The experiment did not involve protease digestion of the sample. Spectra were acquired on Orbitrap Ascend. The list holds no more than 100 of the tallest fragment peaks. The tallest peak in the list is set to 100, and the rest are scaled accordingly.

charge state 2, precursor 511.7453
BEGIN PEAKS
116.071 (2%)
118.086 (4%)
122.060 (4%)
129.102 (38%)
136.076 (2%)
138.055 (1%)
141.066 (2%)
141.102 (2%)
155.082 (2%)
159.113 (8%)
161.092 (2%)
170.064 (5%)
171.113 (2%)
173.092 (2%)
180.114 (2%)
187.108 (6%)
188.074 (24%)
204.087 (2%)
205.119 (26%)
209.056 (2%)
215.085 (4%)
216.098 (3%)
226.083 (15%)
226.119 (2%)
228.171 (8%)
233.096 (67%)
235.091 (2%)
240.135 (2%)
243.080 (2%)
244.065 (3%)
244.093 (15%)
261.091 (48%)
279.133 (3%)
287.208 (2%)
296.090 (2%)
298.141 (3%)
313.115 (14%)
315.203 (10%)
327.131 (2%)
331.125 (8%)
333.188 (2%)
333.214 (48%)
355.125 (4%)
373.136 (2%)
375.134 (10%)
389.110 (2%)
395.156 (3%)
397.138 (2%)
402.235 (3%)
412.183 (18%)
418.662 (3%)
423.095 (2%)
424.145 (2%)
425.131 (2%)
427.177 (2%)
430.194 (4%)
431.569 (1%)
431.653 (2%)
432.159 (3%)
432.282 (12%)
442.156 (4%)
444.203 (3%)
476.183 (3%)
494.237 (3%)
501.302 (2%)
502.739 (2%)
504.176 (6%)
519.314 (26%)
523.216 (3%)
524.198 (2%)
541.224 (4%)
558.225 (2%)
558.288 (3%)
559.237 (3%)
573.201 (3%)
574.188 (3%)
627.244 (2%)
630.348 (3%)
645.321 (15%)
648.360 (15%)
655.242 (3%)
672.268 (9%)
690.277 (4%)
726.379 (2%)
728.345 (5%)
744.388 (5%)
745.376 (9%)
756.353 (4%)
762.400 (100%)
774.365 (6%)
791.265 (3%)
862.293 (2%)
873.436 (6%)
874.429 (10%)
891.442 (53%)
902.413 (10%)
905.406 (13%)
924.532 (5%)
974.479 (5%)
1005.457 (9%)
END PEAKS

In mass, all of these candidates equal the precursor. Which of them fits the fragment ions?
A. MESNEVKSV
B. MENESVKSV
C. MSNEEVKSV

B. b and y ions matched in the spectrum: 9 for A, 13 for B and 7 for C.

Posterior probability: 99%
Annotation: 118.086 y1, 205.119 y2, 333.214 y3, 432.282 y4, 519.314 y5, 648.360 y6, 762.400 y7, 891.442 y8, 261.091 b2, 375.134 b3, 504.176 b4, 690.277 b6, 905.406 b8, 187.108 y2-H2O, 315.203 y3-H2O, 501.302 y5-H2O, 630.348 y6-H2O, 744.388 y7-H2O, 745.376 y7-NH3, 873.436 y8-H2O, 243.080 b2-H2O, 573.201 b5-H2O, 574.188 b5-NH3, 672.268 b6-H2O, 444.203 b8-H2O 2+, 233.096 a2, 476.183 a4, 502.739 prec-H2O 2+, 216.098 internal EN-CO, 226.083 internal EN-H2O, 228.171 internal VK, 244.093 internal EN, 313.115 internal NES-H2O, 331.125 internal NES, 355.125 internal ENE-H2O, 373.136 internal ENE, 402.235 internal SVKS, 430.194 internal NESV